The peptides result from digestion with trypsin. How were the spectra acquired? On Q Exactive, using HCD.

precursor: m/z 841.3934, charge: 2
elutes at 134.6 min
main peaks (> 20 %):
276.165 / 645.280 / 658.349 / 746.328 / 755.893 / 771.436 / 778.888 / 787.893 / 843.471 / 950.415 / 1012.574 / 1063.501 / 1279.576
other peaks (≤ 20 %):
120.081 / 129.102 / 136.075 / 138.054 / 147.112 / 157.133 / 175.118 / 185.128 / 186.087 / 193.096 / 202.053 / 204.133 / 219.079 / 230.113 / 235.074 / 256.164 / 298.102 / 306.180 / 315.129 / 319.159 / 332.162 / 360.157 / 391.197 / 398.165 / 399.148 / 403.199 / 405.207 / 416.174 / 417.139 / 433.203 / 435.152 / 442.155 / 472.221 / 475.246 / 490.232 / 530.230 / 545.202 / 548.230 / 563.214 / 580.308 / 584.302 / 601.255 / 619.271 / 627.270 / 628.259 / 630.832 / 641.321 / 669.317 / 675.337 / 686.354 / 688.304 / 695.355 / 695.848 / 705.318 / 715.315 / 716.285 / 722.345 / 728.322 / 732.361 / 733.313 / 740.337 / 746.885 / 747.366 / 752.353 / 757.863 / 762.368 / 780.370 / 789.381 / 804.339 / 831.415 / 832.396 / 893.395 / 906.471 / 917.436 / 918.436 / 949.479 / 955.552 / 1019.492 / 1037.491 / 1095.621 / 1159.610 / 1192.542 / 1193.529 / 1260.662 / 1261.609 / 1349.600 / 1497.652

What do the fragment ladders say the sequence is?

Precursor neutral mass is 1680.772 Da (m/z 841.3934, charge state 2+).

The y series is read from the C-terminus and starts from water plus a proton (19.018):
y1 147.112: +128.094 = K
y2 204.133: +57.021 = G
y3 319.159: +115.026 = D
y4 433.203: +114.044 = N
y5 548.230: +115.027 = tentatively D
y6 645.280: +97.050 = P
y7 746.328: +101.048 = T
y8 893.395: +147.067 = F
y9 950.415: +57.020 = G
y10 1063.501: +113.086 = L/I
y11 1192.542: +129.041 = E
y12 1279.576: +87.034 = S
y14 1497.652: +218.076 = possibly A + M(+15.99), or M + S
Taking the last y ion from MH+ leaves 184.13 = possibly A + L/I

Here is the b series, read from the N-terminus and starting from a proton (1.007):
b2 185.128: +184.121 = possibly A + L/I
b3 256.164: +71.036 = A
b4 403.199: +147.035 = M(+15.99)
b5 490.232: +87.033 = S
b6 619.271: +129.039 = E
b7 732.361: +113.090 = L/I
b8 789.381: +57.020 = G
b10 1037.491: +248.110 = possibly F + T

Result: <gap 184.121>AM(+15.99)SELGFTP<gap 115.027>NDGK, incomplete where a mass is shown. L stands for leucine or isoleucine, which have the same mass.

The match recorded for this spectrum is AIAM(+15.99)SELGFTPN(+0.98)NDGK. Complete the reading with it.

184.121: AI, 184.121 by calculation
115.027: N(+0.98), 115.027 by calculation
The whole peptide comes to 1680.767 Da, against 1680.772 measured.

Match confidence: 95%
Explained peaks:
120.081: imm. F
129.102: y1-H2O
147.112: y1
157.133: a2
185.128: b2
204.133: y2
256.164: b3
319.159: y3
332.162: int. IAM(+15.99)
403.199: b4
416.174: y4-NH3
433.203: y4
435.152: int. AM(+15.99)SE
442.155: int. PN(+0.98)ND
472.221: b5-H2O
490.232: b5
548.230: y5
601.255: b6-H2O
619.271: b6
627.270: y6-H2O
628.259: y6-NH3
645.280: y6
728.322: y7-H2O
732.361: b7
746.328: y7
789.381: b8
893.395: y8
918.436: b9-H2O
950.415: y9
1019.492: b10-H2O
1037.491: b10
1063.501: y10
1192.542: y11
1279.576: y12
1497.652: y14